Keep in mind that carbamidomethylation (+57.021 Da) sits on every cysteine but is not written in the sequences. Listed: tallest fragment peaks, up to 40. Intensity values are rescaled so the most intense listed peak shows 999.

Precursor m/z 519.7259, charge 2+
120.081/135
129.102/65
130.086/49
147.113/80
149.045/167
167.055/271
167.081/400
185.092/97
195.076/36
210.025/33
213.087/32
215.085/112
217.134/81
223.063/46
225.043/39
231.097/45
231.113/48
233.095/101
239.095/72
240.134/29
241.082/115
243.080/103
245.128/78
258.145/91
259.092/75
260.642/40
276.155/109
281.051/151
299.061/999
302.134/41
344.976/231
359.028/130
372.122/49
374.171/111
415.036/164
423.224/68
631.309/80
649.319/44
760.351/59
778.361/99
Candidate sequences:
1. EMEEPFEK (secure, 99%)
Calculated mass: 1037.4376 Da | Intensity explained: 27% | Organism: Homo sapiens | Observed mass: 1037.437 Da | Order not fixed by the main ion series: E1-M2
Fragment annotation:
120.081/135 imm. F
129.102/65 y1-H2O
130.086/49 y1-NH3
147.113/80 y1
149.045/167 unassigned
167.055/271 unassigned
167.081/400 unassigned
185.092/97 unassigned
195.076/36 unassigned
210.025/33 unassigned
213.087/32 unassigned
215.085/112 unassigned
217.134/81 unassigned
223.063/46 unassigned
225.043/39 unassigned
231.097/45 unassigned
231.113/48 unassigned
233.095/101 a2
239.095/72 unassigned
240.134/29 unassigned
241.082/115 unassigned
243.080/103 b2-H2O
245.128/78 unassigned
258.145/91 y2-H2O
259.092/75 unassigned
260.642/40 y4^2
276.155/109 y2
281.051/151 unassigned
299.061/999 unassigned
302.134/41 unassigned
344.976/231 unassigned
359.028/130 unassigned
372.122/49 b3-H2O
374.171/111 int. EPF
415.036/164 unassigned
423.224/68 y3
631.309/80 y5-H2O
649.319/44 y5
760.351/59 y6-H2O
778.361/99 y6

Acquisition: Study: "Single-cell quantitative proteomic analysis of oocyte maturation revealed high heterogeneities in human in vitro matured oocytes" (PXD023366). Material from Homo sapiens was analysed. Recorded for this sample: material: oocyte (single cell); time: metaphase II; treatment: in vitro maturation. The protein sample was treated with trypsin for digestion. How were the spectra acquired? On Q Exactive HF, using HCD.